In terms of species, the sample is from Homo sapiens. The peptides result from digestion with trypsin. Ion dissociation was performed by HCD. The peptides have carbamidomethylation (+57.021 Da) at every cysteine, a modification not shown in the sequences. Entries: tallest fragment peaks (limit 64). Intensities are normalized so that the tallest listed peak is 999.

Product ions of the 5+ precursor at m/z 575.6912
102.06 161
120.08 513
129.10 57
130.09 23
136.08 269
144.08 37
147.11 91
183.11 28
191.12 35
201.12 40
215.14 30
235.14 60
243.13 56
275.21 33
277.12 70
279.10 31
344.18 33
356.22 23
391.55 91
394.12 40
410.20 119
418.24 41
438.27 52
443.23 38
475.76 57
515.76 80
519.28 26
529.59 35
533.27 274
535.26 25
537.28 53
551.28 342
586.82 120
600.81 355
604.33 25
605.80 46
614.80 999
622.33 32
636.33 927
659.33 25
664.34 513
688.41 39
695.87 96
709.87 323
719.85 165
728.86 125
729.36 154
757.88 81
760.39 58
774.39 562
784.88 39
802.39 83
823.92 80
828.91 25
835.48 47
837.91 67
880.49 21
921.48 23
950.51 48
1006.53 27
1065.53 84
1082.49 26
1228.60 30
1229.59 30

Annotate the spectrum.
147.11 [y1 +K], 275.21 [y2 +K], 438.27 [y3 +Y], 688.41 [y5 +LH], 835.48 [y6 +F], 418.24 [y6^2+], 950.51 [y7 +D], 475.76 [y7^2+], 1065.53 [y8 +D], 533.27 [y8^2+], 1228.60 [y9 +Y], 614.80 [y9^2+], 410.20 [y9^3+], 664.34 [y10^2+ +V], 443.23 [y10^3+], 728.86 [y11^2+ +E], 802.39 [y12^2+ +F], 535.26 [y12^3+], 837.91 [y13^2+ +A], 243.13 [b2 +LE], 356.22 [b3 +L], 515.76 [b9^2+], 344.18 [b9^3+], 551.28 [b10^2+ +A], 600.81 [b11^2+ +V], 636.33 [b12^2+ +A], 709.87 [b13^2+ +F], 774.39 [b14^2+ +E], 823.92 [b15^2+ +V], 129.10 [y1-H2O], 130.09 [y1-NH3], 605.80 [y9-H2O^2+], 719.85 [y11-H2O^2+], 828.91 [y13-H2O^2+], 215.14 [a2], 277.12 [FE internal], 279.10 [YD internal], 394.12 [YDD internal], 102.06 [E immonium], 120.08 [F immonium], 136.08 [Y immonium], 729.36 [y11^2+ 13C], 1229.59 [y9 13C]

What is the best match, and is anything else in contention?
1) LELVHHGPM(ox)AVAFEVYDDFLHYKK (confidence 99%)